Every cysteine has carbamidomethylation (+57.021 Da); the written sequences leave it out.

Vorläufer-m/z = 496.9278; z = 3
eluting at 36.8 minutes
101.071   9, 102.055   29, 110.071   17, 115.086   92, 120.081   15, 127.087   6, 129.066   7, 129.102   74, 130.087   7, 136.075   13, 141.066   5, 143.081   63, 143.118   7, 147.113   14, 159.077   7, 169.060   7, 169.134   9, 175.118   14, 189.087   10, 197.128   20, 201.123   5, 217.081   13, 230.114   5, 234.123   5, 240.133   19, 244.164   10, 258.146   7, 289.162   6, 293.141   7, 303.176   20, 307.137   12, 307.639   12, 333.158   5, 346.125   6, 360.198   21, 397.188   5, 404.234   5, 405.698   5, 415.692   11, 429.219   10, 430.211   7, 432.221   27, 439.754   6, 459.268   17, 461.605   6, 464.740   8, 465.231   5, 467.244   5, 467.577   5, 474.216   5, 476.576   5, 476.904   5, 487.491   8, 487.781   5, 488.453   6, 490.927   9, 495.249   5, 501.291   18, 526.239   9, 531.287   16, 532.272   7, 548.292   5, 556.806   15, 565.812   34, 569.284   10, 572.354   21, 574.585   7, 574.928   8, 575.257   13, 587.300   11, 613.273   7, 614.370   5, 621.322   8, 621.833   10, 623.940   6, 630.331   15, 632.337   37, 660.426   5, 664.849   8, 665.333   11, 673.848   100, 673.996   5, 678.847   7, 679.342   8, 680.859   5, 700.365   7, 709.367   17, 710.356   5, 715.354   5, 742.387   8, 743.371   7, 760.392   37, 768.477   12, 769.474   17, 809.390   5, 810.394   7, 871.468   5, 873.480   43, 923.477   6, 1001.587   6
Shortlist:
  AASEEKLQTVEQR - confident, 99%
Mods: none
Chemical formula: C61H105N19O24
Error: +2.4 ppm
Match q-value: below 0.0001
What each peak is: 101.071 immonium Q; 102.055 immonium E; 115.086 a2; 141.066 internal AS-H2O; 143.081 b2; 159.077 internal AS; 175.118 y1; 189.087 internal SE-CO; 201.123 internal TV; 217.081 internal SE; 230.114 b3; 240.133 internal EK-H2O; 258.146 internal EK; 303.176 y2; 346.125 internal SEE; 429.219 b8 2+; 432.221 y3; 474.216 internal SEEK; 490.927 p-H2O 3+; 501.291 y8 2+; 531.287 y4; 556.806 y9-H2O 2+; 565.812 y9 2+; 621.322 y10-H2O 2+; 630.331 y10 2+; 632.337 y5; 664.849 y11-H2O 2+; 665.333 y11-NH3 2+; 673.848 y11 2+; 700.365 y12-H2O 2+; 709.367 y12 2+; 742.387 y6-H2O; 743.371 y6-NH3; 760.392 y6; 873.480 y7; 1001.587 y8

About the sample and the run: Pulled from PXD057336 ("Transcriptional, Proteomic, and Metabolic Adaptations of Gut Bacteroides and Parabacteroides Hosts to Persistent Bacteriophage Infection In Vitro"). The protease used was trypsin. Note that the data were acquired on Orbitrap Exploris 480 with HCD fragmentation.